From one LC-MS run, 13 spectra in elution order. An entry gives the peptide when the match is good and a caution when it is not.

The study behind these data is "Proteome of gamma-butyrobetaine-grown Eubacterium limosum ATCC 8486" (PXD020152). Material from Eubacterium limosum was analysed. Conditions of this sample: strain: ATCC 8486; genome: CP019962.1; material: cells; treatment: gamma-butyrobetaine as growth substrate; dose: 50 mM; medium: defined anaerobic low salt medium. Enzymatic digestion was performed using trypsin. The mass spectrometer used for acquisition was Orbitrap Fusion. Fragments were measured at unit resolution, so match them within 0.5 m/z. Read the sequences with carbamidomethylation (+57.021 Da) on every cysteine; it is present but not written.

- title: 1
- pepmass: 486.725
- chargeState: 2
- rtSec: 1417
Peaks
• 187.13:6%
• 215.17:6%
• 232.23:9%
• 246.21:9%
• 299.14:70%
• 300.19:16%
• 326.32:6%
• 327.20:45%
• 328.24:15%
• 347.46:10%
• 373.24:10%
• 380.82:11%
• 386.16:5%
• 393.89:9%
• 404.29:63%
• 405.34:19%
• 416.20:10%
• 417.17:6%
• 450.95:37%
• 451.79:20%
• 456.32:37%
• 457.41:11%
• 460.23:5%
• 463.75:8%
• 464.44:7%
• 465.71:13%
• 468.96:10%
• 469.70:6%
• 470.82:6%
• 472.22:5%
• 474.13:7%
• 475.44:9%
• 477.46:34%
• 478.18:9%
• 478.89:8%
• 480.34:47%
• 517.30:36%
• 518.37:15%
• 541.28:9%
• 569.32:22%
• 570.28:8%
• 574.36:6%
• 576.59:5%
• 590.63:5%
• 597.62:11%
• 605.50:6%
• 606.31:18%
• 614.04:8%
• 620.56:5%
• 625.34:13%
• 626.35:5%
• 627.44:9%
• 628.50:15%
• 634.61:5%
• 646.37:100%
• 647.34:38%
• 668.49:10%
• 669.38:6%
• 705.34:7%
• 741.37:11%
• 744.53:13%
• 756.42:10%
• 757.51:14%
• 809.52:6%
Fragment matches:
y2-NH3+	215.17
y2+	232.23
a2+	299.14
b2+	327.20
y4+	404.29
y4+ isotope	405.34
b3+	456.32
b3+ isotope	457.41
prec-H2O++	477.46
y5+	517.30
y5+ isotope	518.37
a4+	541.28
b4+	569.32
b4+ isotope	570.28
b5+	626.35
y6+	646.37
y6+ isotope	647.34
b6+	741.37
y7+	809.52
Sequences that fit:
* YYEIGN(+0.98)GR | secure
Modified residues: deamidation on N6
Molecular formula: C43H61N11O15
Backbone bonds with an ion: 6 of 7
Residues the ladder does not order: G7-R8

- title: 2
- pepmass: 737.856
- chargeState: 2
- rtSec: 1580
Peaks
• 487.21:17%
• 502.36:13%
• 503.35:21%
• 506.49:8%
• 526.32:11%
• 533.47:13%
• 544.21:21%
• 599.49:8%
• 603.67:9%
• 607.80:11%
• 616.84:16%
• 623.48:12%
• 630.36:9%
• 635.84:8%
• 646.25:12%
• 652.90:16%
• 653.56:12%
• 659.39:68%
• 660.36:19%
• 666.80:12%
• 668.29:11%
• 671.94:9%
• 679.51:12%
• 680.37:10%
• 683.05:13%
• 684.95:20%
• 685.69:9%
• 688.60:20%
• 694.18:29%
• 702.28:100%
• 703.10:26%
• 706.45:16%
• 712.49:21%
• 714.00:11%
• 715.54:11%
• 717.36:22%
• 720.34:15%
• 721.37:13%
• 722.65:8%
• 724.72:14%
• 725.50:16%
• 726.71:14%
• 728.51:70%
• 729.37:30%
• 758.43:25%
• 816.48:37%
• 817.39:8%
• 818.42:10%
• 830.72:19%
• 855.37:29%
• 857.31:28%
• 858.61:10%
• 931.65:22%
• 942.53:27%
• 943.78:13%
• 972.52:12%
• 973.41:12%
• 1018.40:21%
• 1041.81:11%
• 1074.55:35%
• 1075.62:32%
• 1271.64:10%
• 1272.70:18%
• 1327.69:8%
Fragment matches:
y5+	487.21
y6-H2O+	526.32
y6+	544.21
y13++	652.90
y7+	659.39
y7+ isotope	660.36
y14++	688.60
b7+	717.36
prec-H2O++	728.51
y8+	758.43
b8+	816.48
b8+ isotope	817.39
y11+	1074.55
b13+	1271.64
Sequences that fit:
* VAVMGCVVN(+0.98)GPGEGK | secure
Modified residues: deamidation on N9
Molecular formula: C61H103N17O21S2
Backbone bonds with an ion: 8 of 14
Residues the ladder does not order: V3-M4, G5-V7, P11-E13, G14-K15

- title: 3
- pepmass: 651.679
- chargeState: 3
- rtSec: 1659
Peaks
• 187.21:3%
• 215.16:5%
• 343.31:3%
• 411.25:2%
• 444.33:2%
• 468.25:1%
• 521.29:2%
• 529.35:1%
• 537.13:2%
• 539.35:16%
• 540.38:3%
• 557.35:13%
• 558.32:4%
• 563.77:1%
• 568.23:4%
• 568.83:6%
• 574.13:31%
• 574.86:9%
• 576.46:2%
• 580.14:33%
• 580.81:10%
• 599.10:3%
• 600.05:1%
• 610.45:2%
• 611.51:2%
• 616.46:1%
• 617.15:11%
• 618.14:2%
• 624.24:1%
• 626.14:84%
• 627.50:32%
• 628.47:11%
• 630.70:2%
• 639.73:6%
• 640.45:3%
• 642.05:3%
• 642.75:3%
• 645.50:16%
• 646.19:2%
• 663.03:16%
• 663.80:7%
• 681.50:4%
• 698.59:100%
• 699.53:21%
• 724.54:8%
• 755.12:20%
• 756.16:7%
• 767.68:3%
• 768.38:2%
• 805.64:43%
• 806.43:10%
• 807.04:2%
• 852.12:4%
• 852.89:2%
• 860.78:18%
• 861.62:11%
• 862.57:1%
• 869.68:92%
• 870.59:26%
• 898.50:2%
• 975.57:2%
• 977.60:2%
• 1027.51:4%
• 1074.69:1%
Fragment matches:
a2+	187.21
b2+	215.16
b3+	343.31
b5-H2O+ or y4-NH3+	539.35
b5+	557.35
b5+ isotope	558.32
y16+++	580.14
y10++	599.10
y11++	627.50
prec-H2O+++	645.50
y12++	663.03
b7-H2O+	681.50
y13++	698.59
y14++	755.12
y6+	768.38
y15++	805.64
y16-H2O++	860.78
y16++	869.68
Sequences that fit:
* TLQTIAAGAQTQVIEHDR selected as M+1 | secure
Modified residues: none
Molecular formula: C82H138N26O29
Backbone bonds with an ion: 8 of 17
Residues the ladder does not order: T1-L2, A9-Q12, V13-R18

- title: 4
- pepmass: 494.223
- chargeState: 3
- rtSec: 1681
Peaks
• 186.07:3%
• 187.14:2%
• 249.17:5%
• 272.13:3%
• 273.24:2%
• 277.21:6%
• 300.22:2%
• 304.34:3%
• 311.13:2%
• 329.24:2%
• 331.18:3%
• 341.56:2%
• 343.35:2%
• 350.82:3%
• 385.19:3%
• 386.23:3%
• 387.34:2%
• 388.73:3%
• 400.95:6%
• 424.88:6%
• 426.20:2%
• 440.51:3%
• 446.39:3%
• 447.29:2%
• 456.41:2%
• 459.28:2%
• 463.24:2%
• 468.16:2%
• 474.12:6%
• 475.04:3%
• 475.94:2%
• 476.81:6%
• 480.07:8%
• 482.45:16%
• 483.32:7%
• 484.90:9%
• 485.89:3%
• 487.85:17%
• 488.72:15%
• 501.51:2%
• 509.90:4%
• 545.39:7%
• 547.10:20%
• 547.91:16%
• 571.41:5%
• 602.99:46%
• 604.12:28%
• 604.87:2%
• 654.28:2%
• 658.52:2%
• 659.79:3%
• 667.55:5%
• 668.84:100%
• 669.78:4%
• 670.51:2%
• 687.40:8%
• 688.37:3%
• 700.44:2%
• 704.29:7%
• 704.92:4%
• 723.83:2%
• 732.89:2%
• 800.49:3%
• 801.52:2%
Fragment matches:
a2+	249.17
b2+	277.21
y8++	509.90
y9++	545.39
y10++	602.99
y6+	800.49
y6+ isotope	801.52
Sequences that fit:
* FEDAAFN(+0.98)MIHER | probable
Modified residues: deamidation on N7
Molecular formula: C65H93N17O21S
Backbone bonds with an ion: 4 of 11
Residues the ladder does not order: F1-E2, A5-F6, N7-R12

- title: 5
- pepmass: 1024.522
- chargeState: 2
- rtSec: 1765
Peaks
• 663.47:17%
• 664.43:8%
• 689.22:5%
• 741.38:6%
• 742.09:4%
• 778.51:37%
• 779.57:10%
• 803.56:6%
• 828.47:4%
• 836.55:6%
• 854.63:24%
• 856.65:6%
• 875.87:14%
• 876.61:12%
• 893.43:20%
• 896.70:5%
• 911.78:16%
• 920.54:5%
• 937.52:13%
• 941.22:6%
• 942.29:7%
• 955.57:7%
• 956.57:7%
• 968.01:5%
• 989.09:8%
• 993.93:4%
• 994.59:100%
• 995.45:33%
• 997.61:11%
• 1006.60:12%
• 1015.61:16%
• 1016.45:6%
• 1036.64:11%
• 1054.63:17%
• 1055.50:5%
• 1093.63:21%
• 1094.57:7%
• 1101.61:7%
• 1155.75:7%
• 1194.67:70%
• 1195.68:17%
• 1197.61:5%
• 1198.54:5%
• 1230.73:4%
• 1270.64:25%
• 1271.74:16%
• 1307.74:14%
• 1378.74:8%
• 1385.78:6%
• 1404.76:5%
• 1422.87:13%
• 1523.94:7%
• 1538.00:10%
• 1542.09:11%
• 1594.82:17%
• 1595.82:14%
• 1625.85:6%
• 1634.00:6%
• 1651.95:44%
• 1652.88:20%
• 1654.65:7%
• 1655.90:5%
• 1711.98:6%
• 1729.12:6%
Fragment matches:
y7+	663.47
y7+ isotope	664.43
b8+	741.38
y8+	778.51
y8+ isotope	779.57
b9-H2O+	836.55
b9+	854.63
y18++	875.87
y9+	893.43
y19++	911.78
b10-H2O+	937.52
b10+	955.57
y20++	968.01
y10+	994.59
y10+ isotope	995.45
prec-H2O++	1015.61
b11-H2O+	1036.64
b11+	1054.63
b11+ isotope	1055.50
y11+	1093.63
y11+ isotope	1094.57
b12+	1155.75
y12+	1194.67
y12+ isotope	1195.68
b13+	1270.64
b13+ isotope	1271.74
y13+	1307.74
b14+	1385.78
y14-H2O+	1404.76
y14+	1422.87
b16-H2O+	1523.94
y15+	1538.00
y16+	1594.82
y16+ isotope	1595.82
b17-NH3+	1625.85
y17+	1651.95
y17+ isotope	1652.88
b18-H2O+	1711.98
Sequences that fit:
* LLAVGGDDITVTDN(+0.98)GVTSTAK | secure
Modified residues: deamidation on N14
Molecular formula: C86H146N22O35
Backbone bonds with an ion: 14 of 20
Residues the ladder does not order: G15-K21

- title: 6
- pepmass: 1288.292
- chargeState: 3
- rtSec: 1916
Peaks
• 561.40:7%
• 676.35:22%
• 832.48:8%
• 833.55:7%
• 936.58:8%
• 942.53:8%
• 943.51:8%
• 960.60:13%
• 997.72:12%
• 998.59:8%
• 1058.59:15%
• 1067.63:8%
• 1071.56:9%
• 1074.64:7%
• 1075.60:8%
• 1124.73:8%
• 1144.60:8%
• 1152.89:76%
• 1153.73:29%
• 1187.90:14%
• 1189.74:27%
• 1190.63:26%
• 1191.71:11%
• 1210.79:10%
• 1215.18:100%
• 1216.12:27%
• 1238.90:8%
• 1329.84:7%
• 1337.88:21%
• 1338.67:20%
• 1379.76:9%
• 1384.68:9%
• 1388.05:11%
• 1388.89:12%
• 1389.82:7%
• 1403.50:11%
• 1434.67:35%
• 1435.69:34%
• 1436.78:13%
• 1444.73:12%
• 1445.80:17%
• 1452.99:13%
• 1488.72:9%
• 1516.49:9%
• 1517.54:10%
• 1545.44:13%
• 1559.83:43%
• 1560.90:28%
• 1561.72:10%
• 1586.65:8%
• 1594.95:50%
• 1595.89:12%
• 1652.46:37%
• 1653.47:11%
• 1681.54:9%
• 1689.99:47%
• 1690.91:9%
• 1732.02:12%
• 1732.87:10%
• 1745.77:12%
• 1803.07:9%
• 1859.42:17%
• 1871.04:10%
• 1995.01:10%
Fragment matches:
y5+	561.40
y6+	676.35
y8+	832.48
y9-NH3+	943.51
y9+	960.60
y18++	997.72
b9+	1058.59
y10-NH3+	1071.56
y21++	1152.89
b10+ or b20++	1187.90
y11+	1189.74
b21++	1238.90
y24-H2O++	1329.84
b23++	1337.88
y13+ or b24++	1388.05
y25++	1403.50
b12+	1444.73
y26++	1452.99
y14+	1488.72
b26++	1516.49
b13+	1559.83
b13+ isotope	1560.90
y16+	1732.02
y16+ isotope	1732.87
y31++	1745.77
Sequences that fit:
* KEDIPFQTVEQEDPNVYVDQTVVTQQGVN(+0.98)GELDK | probable
Modified residues: deamidation on N29
Molecular formula: C167H260N42O63
Backbone bonds with an ion: 14 of 33
Residues the ladder does not order: K1-D3, I4-T8, E10-E12, P14-V16, Y17-V18, D19-Q20, T24-Q25, G27-V28, G30-K34

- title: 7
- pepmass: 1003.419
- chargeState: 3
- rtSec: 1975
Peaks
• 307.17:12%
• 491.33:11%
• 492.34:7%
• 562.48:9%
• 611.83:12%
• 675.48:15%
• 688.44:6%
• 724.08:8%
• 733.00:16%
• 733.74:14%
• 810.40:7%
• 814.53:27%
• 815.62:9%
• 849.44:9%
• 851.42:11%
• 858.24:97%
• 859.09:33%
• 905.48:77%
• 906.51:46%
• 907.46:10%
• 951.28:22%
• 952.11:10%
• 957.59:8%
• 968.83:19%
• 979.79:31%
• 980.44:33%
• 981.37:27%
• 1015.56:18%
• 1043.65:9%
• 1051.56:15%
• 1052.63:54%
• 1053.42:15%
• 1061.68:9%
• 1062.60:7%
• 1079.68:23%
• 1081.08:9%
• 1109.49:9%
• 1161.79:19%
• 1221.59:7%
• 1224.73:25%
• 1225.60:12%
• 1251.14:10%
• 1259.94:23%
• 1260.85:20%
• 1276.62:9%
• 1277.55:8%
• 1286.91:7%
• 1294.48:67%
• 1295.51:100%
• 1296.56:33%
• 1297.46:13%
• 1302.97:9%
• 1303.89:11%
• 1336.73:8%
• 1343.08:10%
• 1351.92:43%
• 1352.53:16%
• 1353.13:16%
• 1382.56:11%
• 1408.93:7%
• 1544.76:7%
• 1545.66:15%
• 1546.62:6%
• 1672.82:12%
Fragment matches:
y2+	307.17
y4+	491.33
y5+	562.48
y6+	675.48
b7+	688.44
y14-H2O++	724.08
y14++	733.00
y15++	814.53
b8+	851.42
y16++	858.24
y8+	905.48
y8+ isotope	906.51
y17++	951.28
y18++	979.79
b9+	980.44
b20-H2O++ or y10-H2O+	1043.65
b10+	1051.56
b20++	1052.63
y10+	1061.68
y10+ isotope	1062.60
y20++	1079.68
y11+	1221.59
b24++	1259.94
b12-H2O+	1276.62
b12-H2O+ isotope	1277.55
b12+	1294.48
b25++	1295.51
y24++	1302.97
y12+	1336.73
b26++	1351.92
b14+	1544.76
b16+	1672.82
Sequences that fit:
* SMGEGPEYEAGWSYGADCGVN(+0.98)DLAAICK | probable
Modified residues: deamidation on N21
Molecular formula: C127H186N32O47S3
Backbone bonds with an ion: 18 of 27
Residues the ladder does not order: S1-E4, G5-E7, G15-A16, G19-V20, N21-D22, C27-K28

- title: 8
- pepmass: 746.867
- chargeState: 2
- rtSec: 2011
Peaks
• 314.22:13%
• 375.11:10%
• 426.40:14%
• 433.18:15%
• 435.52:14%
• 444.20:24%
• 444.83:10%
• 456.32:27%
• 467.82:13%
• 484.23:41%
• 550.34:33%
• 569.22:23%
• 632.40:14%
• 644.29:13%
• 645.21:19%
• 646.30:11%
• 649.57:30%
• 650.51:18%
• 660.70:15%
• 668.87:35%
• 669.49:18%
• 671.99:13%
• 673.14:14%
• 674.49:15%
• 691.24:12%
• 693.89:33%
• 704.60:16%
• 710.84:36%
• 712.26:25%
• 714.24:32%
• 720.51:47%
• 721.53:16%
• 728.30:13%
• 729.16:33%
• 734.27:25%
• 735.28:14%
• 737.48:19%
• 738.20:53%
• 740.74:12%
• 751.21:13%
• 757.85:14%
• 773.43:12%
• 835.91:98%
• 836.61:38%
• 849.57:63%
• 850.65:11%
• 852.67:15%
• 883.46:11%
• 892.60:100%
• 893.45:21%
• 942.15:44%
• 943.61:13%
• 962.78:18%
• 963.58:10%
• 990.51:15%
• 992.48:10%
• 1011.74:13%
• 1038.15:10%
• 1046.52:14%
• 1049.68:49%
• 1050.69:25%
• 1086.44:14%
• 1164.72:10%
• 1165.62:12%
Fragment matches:
b5+	444.20
y4+	550.34
y5-NH3+	632.40
b7+	644.29
y5+	649.57
y12++	668.87
y6+	720.51
y6+ isotope	721.53
prec-H2O++	738.20
b8+	773.43
y7+	849.57
y7+ isotope	850.65
b10+	943.61
y9+	1049.68
y9+ isotope	1050.69
y10+	1164.72
Sequences that fit:
* VGGN(+0.98)DSLEAVDFLR | probable
Modified residues: deamidation on N4
Molecular formula: C64H101N17O24
Backbone bonds with an ion: 7 of 13
Residues the ladder does not order: V1-G2, G3-N4, S6-L7, D11-R14

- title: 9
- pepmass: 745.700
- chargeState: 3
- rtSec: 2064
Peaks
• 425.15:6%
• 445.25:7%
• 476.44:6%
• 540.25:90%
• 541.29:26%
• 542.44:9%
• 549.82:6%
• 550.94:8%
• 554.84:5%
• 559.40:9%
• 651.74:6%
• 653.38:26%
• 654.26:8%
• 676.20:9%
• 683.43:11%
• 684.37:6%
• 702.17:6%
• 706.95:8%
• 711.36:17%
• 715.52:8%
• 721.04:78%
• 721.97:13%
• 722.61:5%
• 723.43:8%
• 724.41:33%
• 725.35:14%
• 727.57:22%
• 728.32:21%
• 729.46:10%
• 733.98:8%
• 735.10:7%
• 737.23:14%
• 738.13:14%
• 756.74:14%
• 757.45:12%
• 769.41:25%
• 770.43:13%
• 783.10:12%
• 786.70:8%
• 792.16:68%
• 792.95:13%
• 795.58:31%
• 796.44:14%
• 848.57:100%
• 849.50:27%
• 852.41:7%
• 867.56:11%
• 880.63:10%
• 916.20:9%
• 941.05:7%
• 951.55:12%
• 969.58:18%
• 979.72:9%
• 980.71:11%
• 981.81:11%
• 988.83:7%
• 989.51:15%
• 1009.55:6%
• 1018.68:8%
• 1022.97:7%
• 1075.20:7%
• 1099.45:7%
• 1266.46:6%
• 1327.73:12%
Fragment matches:
y3+	425.15
y4+	540.25
y4+ isotope	541.29
b10++	549.82
y5+	653.38
y5+ isotope	654.26
y12++	683.43
b13++	721.04
y6+	724.41
y6+ isotope	725.35
y13++	733.98
b14++	756.74
b7+	769.41
b7+ isotope	770.43
b15-H2O++	783.10
b15++	792.16
y7+	795.58
y7+ isotope	796.44
b16++	848.57
b8-H2O+	852.41
b9-H2O+	951.55
b9+	969.58
y18-H2O++	979.72
y18++	988.83
b12+	1327.73
Sequences that fit:
* VCPVEAITVEN(+0.98)NLAAIDYDK | favoured
* VCPVEAITVENN(+0.98)LAAIDYDK | outside chance
The fragments leave the site open.

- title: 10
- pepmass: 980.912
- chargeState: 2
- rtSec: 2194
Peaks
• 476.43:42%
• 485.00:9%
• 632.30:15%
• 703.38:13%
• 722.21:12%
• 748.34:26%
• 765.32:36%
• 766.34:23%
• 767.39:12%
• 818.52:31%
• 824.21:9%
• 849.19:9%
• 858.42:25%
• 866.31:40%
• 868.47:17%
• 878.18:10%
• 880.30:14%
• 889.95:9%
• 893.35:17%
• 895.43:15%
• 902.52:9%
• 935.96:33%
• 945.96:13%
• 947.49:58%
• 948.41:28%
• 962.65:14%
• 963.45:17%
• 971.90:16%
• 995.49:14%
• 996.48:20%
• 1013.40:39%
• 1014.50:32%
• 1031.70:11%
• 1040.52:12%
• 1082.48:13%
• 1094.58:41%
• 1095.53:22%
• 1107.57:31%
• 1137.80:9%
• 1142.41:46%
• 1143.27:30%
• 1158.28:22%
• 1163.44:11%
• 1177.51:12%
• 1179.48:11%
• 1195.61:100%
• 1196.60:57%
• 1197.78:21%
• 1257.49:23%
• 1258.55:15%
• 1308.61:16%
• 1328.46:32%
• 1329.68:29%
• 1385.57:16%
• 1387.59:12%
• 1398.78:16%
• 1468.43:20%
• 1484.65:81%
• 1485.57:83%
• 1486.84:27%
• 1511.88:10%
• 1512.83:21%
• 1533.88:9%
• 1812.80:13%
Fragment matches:
y5+	476.43
y7+	632.30
y8+	703.38
b6-NH3+	748.34
b6+	765.32
y9+	818.52
b7+	866.31
y10+	947.49
y10+ isotope	948.41
b8-H2O+	995.49
b8-NH3+	996.48
b8+	1013.40
b8+ isotope	1014.50
y11+	1094.58
y11+ isotope	1095.53
b9+	1142.41
b9+ isotope	1143.27
y12+	1195.61
y12+ isotope	1196.60
b10+	1257.49
b10+ isotope	1258.55
y13+	1308.61
b11+	1328.46
b12+	1385.57
b13+	1484.65
b13+ isotope	1485.57
Sequences that fit:
* CMNDMLTFEDAGVTN(+0.98)GLA selected as M+1 | favoured

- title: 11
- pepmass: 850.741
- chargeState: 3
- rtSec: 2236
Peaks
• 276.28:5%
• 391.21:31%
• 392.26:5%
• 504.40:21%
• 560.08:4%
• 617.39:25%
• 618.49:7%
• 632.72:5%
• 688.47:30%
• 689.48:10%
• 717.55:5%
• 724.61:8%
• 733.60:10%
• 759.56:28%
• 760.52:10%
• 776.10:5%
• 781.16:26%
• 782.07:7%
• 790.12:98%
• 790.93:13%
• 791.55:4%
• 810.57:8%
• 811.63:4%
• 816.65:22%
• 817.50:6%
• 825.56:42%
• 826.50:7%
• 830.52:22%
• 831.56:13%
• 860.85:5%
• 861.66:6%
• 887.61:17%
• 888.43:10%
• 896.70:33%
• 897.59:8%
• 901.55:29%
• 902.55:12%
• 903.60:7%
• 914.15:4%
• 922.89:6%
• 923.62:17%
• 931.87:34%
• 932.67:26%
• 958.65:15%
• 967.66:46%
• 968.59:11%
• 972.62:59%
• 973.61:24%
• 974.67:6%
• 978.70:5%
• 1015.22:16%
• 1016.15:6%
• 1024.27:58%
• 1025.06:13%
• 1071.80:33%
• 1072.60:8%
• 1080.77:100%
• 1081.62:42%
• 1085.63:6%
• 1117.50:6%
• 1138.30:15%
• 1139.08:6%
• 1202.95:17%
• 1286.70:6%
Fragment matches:
y2+	276.28
y3+	391.21
y3+ isotope	392.26
y4+	504.40
y5+	617.39
y5+ isotope	618.49
y6+	688.47
y6+ isotope	689.48
y14++	717.55
b13++	733.60
y7+	759.56
y7+ isotope	760.52
b14-H2O++	781.16
b14++	790.12
y16++	810.57
b15-H2O++	816.65
b15++	825.56
y8+	830.52
y8+ isotope	831.56
b16++	860.85
b17-H2O++	887.61
b17++	896.70
y9+	901.55
y9+ isotope	902.55
b18++	931.87
b19-H2O++	958.65
b19++	967.66
y10+	972.62
y10+ isotope	973.61
b20-H2O++	1015.22
b20++	1024.27
b21-H2O++	1071.80
b21++	1080.77
y11+	1085.63
b10+	1117.50
b22++	1138.30
b23++	1202.95
y13+	1286.70
Sequences that fit:
* REDWGTGEN(+0.98)AFSNIAAAAALLDEK | favoured

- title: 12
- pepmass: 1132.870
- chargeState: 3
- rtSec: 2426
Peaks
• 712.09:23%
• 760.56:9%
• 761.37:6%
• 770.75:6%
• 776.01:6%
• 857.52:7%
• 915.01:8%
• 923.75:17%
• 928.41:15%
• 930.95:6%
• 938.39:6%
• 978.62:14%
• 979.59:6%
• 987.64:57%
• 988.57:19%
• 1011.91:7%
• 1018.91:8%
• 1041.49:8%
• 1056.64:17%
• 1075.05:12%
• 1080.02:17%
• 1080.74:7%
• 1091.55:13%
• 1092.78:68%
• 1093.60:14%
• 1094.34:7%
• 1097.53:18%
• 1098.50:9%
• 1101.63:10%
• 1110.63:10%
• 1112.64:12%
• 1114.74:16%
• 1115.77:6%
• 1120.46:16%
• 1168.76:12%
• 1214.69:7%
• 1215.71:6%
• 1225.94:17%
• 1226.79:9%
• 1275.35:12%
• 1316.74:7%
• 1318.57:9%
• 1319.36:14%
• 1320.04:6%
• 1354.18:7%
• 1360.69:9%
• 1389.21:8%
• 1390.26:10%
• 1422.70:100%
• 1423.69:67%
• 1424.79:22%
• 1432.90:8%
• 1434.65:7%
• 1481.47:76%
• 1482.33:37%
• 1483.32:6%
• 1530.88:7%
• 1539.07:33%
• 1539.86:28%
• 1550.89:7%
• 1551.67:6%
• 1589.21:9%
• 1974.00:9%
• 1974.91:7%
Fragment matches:
y11++	712.09
b7+	760.56
b16++	923.75
y7+	928.41
y16++	1018.91
b19++	1080.02
y8+	1091.55
y18++	1168.76
y19++ or b21-H2O++	1225.94
b22++	1316.74
y21++	1319.36
b12+	1360.69
b23++	1390.26
y11+	1422.70
y11+ isotope	1423.69
y24++	1481.47
y25++	1539.07
y26++	1589.21
Sequences that fit:
* GYVDPEVSVDWLKDELQ(+0.98)PSFYYFELNDK | favoured
* GYVDPEVSVDWLKDELQPSFYYFELNDK selected as M+1 | outside chance
The 1 Da shift has two readings: isotope or deamidation.

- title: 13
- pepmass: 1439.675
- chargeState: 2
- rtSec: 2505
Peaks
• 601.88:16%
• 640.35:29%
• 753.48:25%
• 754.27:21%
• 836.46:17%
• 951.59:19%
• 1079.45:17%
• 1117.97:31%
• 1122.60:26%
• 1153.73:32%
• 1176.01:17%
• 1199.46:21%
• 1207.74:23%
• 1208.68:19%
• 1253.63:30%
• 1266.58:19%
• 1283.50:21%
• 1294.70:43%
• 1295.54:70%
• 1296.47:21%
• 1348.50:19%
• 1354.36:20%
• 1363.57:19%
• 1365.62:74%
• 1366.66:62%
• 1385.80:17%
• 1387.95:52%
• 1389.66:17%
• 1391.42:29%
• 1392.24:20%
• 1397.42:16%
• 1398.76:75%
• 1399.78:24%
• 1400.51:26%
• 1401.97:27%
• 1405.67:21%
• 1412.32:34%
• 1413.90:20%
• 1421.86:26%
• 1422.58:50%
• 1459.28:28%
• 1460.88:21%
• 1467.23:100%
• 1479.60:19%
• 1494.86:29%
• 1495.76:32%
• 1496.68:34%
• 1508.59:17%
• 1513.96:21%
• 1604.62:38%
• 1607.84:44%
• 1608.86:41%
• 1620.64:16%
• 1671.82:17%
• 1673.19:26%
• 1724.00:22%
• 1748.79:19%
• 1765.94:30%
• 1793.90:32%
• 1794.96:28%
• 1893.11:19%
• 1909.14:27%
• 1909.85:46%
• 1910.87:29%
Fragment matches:
b7-H2O+	640.35
b8-H2O+	753.48
y7+	836.46
b10-H2O+	951.59
y9+	1079.45
y10+	1207.74
y10+ isotope	1208.68
y11+	1294.70
y12+	1365.62
y12+ isotope	1366.66
b15-H2O+ or y13+	1494.86
y14+	1607.84
y14+ isotope	1608.86
y16+	1793.90
y16+ isotope	1794.96
Sequences that fit:
* EGDDLAGIVVDSVLEASQNEGFDLNDR selected as M+1 | probable
Modified residues: none
Molecular formula: C120H189N33O49
Backbone bonds with an ion: 7 of 26
Residues the ladder does not order: E1-D11, S12-V13, L14-E15, N19-E20, G21-R27